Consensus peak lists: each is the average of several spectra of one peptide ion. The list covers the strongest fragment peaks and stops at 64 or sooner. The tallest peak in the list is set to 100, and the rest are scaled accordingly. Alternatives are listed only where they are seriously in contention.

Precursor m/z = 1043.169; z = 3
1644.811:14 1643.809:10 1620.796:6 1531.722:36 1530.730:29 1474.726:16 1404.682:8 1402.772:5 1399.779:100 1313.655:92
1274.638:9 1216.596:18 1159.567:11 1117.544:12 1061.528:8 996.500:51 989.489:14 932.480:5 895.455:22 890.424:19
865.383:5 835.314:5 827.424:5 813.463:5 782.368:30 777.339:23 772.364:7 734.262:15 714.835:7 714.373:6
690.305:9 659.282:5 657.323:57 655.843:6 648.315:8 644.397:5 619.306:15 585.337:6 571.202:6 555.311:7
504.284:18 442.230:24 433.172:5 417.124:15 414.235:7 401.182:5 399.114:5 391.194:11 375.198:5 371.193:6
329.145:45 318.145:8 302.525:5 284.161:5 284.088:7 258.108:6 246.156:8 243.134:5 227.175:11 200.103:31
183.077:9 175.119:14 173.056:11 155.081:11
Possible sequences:
  PDEGIPAVCFKLKDGEDPGYTLYDLSER, 90%
Monoisotopic mass: 3126.4856 Da
Backbone bonds with an ion: 12 of 27
Order not fixed by the main ion series: P1-K13, D14-E16, S26-E27
Fragment assignments:
1644.811:14(n/a) 1643.809:10(n/a) 1620.796:6(n/a) 1531.722:36(n/a) 1530.730:29(n/a) 1474.726:16(n/a) 1404.682:8(n/a) 1402.772:5(n/a) 1399.779:100(n/a) 1313.655:92(n/a)
1274.638:9(n/a) 1216.596:18(y10) 1159.567:11(y9) 1117.544:12(n/a) 1061.528:8(n/a) 996.500:51(y8) 989.489:14(n/a) 932.480:5(n/a) 895.455:22(y7) 890.424:19(n/a)
865.383:5(y15 2+) 835.314:5(n/a) 827.424:5(n/a) 813.463:5(n/a) 782.368:30(y6) 777.339:23(n/a) 772.364:7(n/a) 734.262:15(n/a) 714.835:7(y12 2+) 714.373:6(n/a)
690.305:9(n/a) 659.282:5(n/a) 657.323:57(y11 2+) 655.843:6(n/a) 648.315:8(y11-H2O 2+) 644.397:5(n/a) 619.306:15(y5) 585.337:6(n/a) 571.202:6(n/a) 555.311:7(n/a)
504.284:18(y4) 442.230:24(n/a) 433.172:5(internal DPGY) 417.124:15(internal DGED) 414.235:7(internal LKDG) 401.182:5(n/a) 399.114:5(n/a) 391.194:11(y3) 375.198:5(n/a) 371.193:6(n/a)
329.145:45(n/a) 318.145:8(internal PGY) 302.525:5(n/a) 284.161:5(n/a) 284.088:7(n/a) 258.108:6(n/a) 246.156:8(n/a) 243.134:5(n/a) 227.175:11(n/a) 200.103:31(n/a)
183.077:9(n/a) 175.119:14(y1) 173.056:11(n/a) 155.081:11(n/a)

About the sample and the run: This one is from Escherichia coli. Ion dissociation was performed by HCD.